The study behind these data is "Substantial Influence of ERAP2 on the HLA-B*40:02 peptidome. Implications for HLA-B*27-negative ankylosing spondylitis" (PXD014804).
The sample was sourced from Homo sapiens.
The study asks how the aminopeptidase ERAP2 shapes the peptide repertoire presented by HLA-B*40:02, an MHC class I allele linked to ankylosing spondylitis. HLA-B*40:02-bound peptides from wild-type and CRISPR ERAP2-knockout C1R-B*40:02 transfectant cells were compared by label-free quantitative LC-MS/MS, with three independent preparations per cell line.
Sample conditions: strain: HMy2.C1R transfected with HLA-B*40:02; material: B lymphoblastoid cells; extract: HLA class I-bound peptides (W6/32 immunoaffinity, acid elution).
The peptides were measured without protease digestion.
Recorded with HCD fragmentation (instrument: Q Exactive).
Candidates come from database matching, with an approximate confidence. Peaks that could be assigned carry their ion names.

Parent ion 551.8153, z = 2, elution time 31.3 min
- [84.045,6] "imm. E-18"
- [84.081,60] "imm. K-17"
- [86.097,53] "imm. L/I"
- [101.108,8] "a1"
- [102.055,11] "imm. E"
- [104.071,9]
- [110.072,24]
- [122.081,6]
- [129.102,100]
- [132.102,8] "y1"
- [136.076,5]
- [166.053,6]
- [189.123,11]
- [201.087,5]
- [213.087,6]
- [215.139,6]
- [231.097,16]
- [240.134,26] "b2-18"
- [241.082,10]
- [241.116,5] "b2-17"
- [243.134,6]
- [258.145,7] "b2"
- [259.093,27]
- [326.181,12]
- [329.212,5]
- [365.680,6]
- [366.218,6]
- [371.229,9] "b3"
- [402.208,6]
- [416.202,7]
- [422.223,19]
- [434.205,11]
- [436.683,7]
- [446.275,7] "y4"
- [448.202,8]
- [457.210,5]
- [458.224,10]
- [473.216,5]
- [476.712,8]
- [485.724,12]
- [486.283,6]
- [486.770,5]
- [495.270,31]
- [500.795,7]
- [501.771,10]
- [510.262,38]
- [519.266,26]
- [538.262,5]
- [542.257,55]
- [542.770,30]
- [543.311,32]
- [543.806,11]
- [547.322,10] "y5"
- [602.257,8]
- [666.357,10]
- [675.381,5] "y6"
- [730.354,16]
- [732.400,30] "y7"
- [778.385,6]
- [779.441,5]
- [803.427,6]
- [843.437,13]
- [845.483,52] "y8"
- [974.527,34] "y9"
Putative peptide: KELGQTGTRL
Probability correct: 99%
Modified residues: none
Molecular formula: C46H83N15O16
Precursor mass error: +1.7 ppm
Share of listed intensity explained: 33%
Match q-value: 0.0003
Protein: Lipid droplet-regulating VLDL assembly factor AUP1 (AUP1, Q9Y679)
Organism: Homo sapiens
Observed mass: 1101.616 Da
Order not shown by the fragments: G7-R9
Another precursor seems to contribute: EEIKEM(+15.99)HGL [z=2] - 189.123 [y2], 259.093 [b2], 326.181 [y3], 473.216 [y4], 602.257 [y5], 730.354 [y6], 843.437 [y7]